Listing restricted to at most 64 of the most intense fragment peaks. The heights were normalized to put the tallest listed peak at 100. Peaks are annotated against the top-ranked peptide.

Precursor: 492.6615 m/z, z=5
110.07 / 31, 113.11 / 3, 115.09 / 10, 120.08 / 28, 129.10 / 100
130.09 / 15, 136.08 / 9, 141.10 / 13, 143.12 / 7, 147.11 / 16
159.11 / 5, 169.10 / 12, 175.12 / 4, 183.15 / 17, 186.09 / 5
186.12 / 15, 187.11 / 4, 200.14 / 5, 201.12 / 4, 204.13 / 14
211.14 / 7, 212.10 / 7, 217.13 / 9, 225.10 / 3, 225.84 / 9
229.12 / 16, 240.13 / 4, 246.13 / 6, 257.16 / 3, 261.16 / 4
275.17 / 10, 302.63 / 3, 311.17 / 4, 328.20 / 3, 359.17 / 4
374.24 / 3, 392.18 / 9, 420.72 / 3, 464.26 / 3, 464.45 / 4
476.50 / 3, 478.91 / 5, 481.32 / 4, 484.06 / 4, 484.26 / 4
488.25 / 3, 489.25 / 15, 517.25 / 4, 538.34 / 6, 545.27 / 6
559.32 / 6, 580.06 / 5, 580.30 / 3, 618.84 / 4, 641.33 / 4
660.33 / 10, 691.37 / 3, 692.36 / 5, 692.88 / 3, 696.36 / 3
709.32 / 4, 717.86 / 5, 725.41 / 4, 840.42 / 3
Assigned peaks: 110.07 (H immonium), 120.08 (F immonium), 129.10 (y1-H2O), 130.09 (y1-NH3), 147.11 (y1), 186.09 (internal GGA), 186.12 (y2-H2O), 187.11 (y2-NH3), 204.13 (y2), 257.16 (y3-H2O), 261.16 (b5-NH3²⁺), 275.17 (y3), 311.17 (b3-NH3), 328.20 (b3), 359.17 (internal PNF), 374.24 (y4), 420.72 (y10²⁺), 478.91 (y15³⁺), 488.25 (internal PFKD), 489.25 (y11²⁺), 517.25 (y16³⁺), 538.34 (b5), 559.32 (y7), 618.84 (b11²⁺), 641.33 (y19³⁺), 660.33 (y14-H2O²⁺), 717.86 (y15²⁺)
Suggested sequence: (+57.02)-AAKPLPFKDPNFVHSGHGGAVAGK
Confidence: 50%
Other candidates: AAK(+57.02)PLPFKDPNFVHSGHGGAVAGK (confidence 20%); something unlisted (confidence 30%)

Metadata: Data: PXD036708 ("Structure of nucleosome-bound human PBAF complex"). The analysed material came from Homo sapiens. PBAF (expressed in Expi293F cells) mixed 1:1 with acetylated nucleosome plus ADP-BeF3, cross-linked with DSS, acetone precipitated, reduced, alkylated, trypsin digested, C18 desalted; EASY-nLC, Q Exactive DDA, pLink2 analysis. The sample: strain: Expi293F; material: purified recombinant PBAF complex bound to acetylated nucleosome; treatment: DSS cross-linking with ADP-BeF3. The sample was digested using trypsin. For these measurements the instrument was Q Exactive and fragmentation was done by HCD.